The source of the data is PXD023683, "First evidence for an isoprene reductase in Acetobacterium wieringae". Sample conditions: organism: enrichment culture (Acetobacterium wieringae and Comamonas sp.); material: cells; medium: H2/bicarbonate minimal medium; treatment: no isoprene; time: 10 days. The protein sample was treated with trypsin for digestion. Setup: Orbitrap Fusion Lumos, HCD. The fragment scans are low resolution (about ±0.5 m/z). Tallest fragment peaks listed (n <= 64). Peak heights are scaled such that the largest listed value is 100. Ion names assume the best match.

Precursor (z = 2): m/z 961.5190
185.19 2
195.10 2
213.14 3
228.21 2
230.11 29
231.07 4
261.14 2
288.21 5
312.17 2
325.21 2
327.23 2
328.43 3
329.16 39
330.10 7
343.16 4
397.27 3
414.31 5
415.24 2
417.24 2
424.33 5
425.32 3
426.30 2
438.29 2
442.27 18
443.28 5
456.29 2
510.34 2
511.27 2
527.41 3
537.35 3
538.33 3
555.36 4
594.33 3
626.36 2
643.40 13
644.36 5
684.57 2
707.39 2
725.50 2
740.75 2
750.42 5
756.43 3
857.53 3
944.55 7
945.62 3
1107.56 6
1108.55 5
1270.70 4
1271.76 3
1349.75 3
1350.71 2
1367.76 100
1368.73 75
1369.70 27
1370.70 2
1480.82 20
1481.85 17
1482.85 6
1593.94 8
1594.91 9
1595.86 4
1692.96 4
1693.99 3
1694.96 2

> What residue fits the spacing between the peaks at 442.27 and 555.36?
Gap: 113.09 | Match: leucine or isoleucine (L/I) | Residue mass: 113.08

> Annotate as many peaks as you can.
288.21 = y2 | 417.24 = y3 | 643.40 = y5 | 756.43 = y6 | 857.53 = y7 | 944.55 = y8 | 1107.56 = y9 | 1270.70 = y10 | 1367.76 = y11 | 684.57 = y11 2+ | 1480.82 = y12 | 1593.94 = y13 | 1692.96 = y14 | 230.11 = b2 | 329.16 = b3 | 442.27 = b4 | 555.36 = b5 | 626.36 = y5-NH3 | 1349.75 = y11-H2O | 213.14 = b2-NH3 | 312.17 = b3-NH3 | 424.33 = b4-H2O | 537.35 = b5-H2O | 414.31 = a4 | 527.41 = a5 | 443.28 = b4 13C | 644.36 = y5 13C | 945.62 = y8 13C | 1108.55 = y9 13C | 1271.76 = y10 13C | 1368.73 = y11 13C | 1481.85 = y12 13C | 1594.91 = y13 13C | 1693.99 = y14 13C

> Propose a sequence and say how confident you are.
1. TQVILPYYSTIPEELR 99%

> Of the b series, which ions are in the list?
b2, b3, b4 and b5.

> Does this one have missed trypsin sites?
No.

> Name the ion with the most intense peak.
Identity of m/z 1367.76: y11 - the last 11 residues (PYYSTIPEELR), charge 1+.